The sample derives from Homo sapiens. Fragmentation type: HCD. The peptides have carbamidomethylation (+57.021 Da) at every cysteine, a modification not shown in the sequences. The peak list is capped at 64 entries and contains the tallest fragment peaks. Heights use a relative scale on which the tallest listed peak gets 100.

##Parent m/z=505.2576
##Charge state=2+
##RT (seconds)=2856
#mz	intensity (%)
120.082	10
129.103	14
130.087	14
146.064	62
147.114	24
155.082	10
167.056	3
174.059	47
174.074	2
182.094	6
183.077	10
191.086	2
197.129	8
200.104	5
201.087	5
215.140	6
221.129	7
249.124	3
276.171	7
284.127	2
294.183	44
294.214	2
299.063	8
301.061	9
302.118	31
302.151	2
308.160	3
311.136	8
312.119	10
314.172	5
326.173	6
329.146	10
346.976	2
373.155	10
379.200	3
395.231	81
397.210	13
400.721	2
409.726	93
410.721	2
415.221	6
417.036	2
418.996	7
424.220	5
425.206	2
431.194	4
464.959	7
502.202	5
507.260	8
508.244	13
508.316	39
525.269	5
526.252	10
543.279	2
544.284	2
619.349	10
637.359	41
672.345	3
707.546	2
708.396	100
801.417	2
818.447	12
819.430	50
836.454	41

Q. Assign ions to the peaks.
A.
- y1 +K, 147.114
- y2 +F, 294.183
- y3 +T, 395.231
- y4 +I, 508.316
- y5 +E, 637.359
- y6 +A, 708.396
- y7 +Q, 836.454
- b1 +(ac)-M, 174.059
- b2 +Q, 302.118
- b3 +A, 373.155
- b4 +E, 502.202
- y1-H2O, 129.103
- y1-NH3, 130.087
- y2-H2O, 276.171
- y5-H2O, 619.349
- y7-H2O, 818.447
- y7-NH3, 819.430
- y7-H2O++, 409.726
- a1, 146.064
- internal-AE-H2O, 183.077
- internal-IT-H2O, 197.129
- internal-QA, 200.104
- internal-AE, 201.087
- internal-IT, 215.140
- internal-TF-CO, 221.129
- internal-TF, 249.124
- internal-QAE-H2O, 311.136
- internal-AEI, 314.172
- internal-QAE, 329.146
- internal-AEIT, 415.221
- Imm-F, 120.082

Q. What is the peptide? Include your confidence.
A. (ac)-MQAEITFK
Est. probability: 99%

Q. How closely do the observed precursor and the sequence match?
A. The mass error is +5.6 ppm, as the calculated m/z is 505.2548.

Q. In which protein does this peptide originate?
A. MAM domain-containing protein 2 (MAMDC2, Q7Z304), residues 455 to 462.